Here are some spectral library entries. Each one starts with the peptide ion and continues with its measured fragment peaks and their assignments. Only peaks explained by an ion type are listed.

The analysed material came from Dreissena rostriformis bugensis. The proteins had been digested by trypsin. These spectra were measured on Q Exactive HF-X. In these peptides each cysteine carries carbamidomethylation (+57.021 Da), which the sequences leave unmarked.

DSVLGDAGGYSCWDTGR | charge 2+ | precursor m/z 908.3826
133.042 = 116 [immonium C(cam)]; 136.076 = 442 [immonium Y]; 159.091 = 116 [immonium W]; 175.119 = 534 [y1]; 203.066 = 151 [b2]; 232.140 = 203 [y2]
274.142 = 141 [a3]; 284.125 = 1000 [b3-H2O]; 302.135 = 470 [b3]; 316.160 = 101 [y3-NH3]; 333.189 = 387 [y3]; 357.177 = 170 [internal LGDA]
415.214 = 118 [b4]; 448.213 = 180 [y4]; 776.319 = 105 [y6-H2O]; 794.314 = 163 [y6]; 881.359 = 439 [y7]; 1044.411 = 141 [y8]
1101.438 = 365 [y9]; 1158.461 = 708 [y10]; 1229.507 = 438 [y11]; 1344.530 = 299 [y12]; 1401.539 = 649 [y13]; 1514.612 = 157 [y14]
ID confidence: confident